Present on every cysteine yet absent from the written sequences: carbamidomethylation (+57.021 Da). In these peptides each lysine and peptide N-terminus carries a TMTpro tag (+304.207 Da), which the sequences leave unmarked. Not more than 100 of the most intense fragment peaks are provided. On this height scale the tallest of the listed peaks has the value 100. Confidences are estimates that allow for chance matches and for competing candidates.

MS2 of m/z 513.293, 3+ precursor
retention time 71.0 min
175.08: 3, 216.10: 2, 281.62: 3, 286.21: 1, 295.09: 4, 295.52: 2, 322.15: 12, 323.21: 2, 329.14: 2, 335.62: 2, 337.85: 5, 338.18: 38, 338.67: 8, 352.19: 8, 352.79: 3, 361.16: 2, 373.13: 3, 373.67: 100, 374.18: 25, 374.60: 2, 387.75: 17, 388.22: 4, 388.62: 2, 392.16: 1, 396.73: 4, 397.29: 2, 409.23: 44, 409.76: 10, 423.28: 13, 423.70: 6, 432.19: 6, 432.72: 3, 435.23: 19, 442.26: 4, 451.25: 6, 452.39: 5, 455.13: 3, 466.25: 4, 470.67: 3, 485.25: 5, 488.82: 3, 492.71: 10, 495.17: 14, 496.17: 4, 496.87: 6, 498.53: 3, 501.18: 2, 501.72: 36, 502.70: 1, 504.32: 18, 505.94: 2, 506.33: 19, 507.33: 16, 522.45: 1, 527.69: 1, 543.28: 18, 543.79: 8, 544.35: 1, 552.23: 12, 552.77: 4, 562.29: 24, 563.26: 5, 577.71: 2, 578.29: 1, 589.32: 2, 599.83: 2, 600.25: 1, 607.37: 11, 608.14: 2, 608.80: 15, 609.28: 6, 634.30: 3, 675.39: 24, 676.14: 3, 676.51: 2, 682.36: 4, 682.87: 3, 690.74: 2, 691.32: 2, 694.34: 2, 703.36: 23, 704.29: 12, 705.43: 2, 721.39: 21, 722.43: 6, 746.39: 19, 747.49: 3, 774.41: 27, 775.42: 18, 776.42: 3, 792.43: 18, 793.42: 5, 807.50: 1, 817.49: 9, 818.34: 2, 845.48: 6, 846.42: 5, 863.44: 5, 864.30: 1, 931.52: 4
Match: EQLAANTALFR (99%)
Mods: only the fixed ones | Chemical formula: C62[13C]7H113N17[15N]2O20 | Calculated monoisotopic mass: 1536.8585 Da | Intensity explained: 63% | Backbone bonds with an ion: 9 of 10 | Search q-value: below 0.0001 | Protein's organism: Streptomyces formicae | Observed mass: 1536.857 Da
Labelled peaks:
175.08,y1
322.15,y2
338.18,b3++
361.16,y6++
373.67,b4++
387.75,y7-H2O++
396.73,y7++
409.23,b5++
423.28,y8-H2O++
432.19,y8++
435.23,y3
466.25,b6++
488.82,y9++
506.33,y4
543.28,b8-H2O++
552.23,b8++
562.29,b2
563.26,b2 isotope
607.37,y5
608.80,b9++
675.39,b3
682.36,b10++
703.36,y6-H2O
704.29,y6-H2O isotope
721.39,y6
722.43,y6 isotope
746.39,b4
747.49,b4 isotope
774.41,y7-H2O
792.43,y7
793.42,y7 isotope
817.49,b5
818.34,b5 isotope
863.44,y8
864.30,y8 isotope
931.52,b6

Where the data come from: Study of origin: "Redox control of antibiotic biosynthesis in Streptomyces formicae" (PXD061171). In terms of species, the sample is from Streptomyces formicae. Sample conditions: material: whole-cell biomass; medium: SFM agar; time: 5 days growth. Protein cleavage by trypsin. The peptide ions were fragmented by CID; the mass spectrometer was Orbitrap Eclipse. Expect fragment mass errors of up to 0.5 m/z.